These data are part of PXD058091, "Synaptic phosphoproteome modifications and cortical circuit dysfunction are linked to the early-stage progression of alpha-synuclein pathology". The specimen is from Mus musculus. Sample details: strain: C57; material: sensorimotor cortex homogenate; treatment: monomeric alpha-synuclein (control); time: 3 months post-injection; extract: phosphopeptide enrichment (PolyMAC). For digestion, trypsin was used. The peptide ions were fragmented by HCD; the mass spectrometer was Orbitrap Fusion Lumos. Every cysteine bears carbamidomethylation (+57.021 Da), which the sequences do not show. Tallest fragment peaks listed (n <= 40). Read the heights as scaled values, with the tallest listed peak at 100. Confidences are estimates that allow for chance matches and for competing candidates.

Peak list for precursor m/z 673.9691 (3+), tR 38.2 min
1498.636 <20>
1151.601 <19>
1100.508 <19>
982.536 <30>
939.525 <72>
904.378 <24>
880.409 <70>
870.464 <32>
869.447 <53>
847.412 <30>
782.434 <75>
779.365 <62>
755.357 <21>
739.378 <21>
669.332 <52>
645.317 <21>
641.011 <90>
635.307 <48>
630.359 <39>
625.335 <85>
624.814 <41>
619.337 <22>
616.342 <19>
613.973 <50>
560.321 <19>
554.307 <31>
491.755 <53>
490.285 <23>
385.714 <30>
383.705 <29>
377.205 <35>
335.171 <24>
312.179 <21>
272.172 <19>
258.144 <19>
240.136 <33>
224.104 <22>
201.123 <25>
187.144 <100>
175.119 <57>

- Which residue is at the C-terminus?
  Arginine (R)

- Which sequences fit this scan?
    EVS(+79.97)M(+15.99)DDHKLSLDELHR: high

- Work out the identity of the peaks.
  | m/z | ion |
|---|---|
| 175.12 | y1 |
| 201.12 | a2 |
| 312.18 | y2 |
| 335.17 | y5(2+) |
| 554.31 | y4 |
| 669.33 | y5 |
| 739.38 | y12(2+) |
| 847.41 | y14-H3PO4(2+) |
| 869.45 | y7 |
| 982.54 | y8 |

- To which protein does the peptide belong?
  Sodium/potassium-transporting ATPase subunit alpha-1 (Atp1a1, Q8VDN2), residues 38 to 53.